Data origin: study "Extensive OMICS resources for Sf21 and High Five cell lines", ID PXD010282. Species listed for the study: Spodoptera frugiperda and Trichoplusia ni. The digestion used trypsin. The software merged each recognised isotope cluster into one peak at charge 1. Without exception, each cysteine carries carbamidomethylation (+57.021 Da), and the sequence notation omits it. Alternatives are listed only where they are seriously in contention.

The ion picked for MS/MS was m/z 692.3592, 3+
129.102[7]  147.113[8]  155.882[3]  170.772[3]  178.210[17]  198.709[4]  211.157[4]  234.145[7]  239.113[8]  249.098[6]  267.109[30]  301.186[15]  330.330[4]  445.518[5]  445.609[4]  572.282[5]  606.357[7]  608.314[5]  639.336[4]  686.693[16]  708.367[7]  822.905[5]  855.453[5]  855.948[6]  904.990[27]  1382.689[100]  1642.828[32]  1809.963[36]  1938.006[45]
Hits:
1. HEVSLQHLRDEALNAQSK, probability 0.90
Calculated mass: 2074.0556 Da
Precursor mass error: +0.1 ppm
Matched intensity: 49%
Bond coverage: 8 of 17
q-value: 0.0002
From protein: Nucleoprotein TPR (LOC113495827, A0A7E5VQQ7)
Position in protein: 772-789
Species: Trichoplusia ni
Order taken from the database: S4-D10, E11-A12, L13-N14, A15-Q16
Explained peaks:
m/z 129.102: y1-H2O
m/z 147.113: y1
m/z 234.145: y2
m/z 239.113: a2
m/z 249.098: b2-H2O
m/z 267.109: b2
m/z 608.314: b10²⁺
m/z 686.693: prec-NH3³⁺
m/z 708.367: b12²⁺
m/z 855.453: y15²⁺
m/z 855.948: y15²⁺ isotope
m/z 904.990: y16²⁺
m/z 1642.828: b14
m/z 1938.006: y17